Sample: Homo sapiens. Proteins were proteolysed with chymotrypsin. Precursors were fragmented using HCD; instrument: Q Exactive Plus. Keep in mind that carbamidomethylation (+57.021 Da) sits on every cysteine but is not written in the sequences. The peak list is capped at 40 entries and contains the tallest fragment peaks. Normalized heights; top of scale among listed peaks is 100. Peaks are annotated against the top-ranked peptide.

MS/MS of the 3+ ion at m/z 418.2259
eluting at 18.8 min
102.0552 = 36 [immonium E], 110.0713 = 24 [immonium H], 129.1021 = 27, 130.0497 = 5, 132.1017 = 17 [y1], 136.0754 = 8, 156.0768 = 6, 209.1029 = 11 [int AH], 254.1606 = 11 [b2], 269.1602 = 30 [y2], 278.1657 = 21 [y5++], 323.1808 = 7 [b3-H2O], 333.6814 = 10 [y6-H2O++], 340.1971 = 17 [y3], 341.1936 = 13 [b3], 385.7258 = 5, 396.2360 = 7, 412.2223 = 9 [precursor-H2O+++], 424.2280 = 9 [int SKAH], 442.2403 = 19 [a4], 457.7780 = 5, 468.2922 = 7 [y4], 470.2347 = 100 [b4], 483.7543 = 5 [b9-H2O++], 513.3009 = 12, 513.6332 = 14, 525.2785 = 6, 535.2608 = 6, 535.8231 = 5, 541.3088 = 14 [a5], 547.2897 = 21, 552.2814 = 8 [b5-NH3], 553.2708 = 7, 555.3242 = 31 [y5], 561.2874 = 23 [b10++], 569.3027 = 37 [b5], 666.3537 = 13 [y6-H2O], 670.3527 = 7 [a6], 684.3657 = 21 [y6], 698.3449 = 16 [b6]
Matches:
  RPSEVESKAHL	99%
Cleavages seen: 9 of 10
Source protein: Active breakpoint cluster region-related protein (ABR, Q12979)
Residues the ladder does not order: R1-P2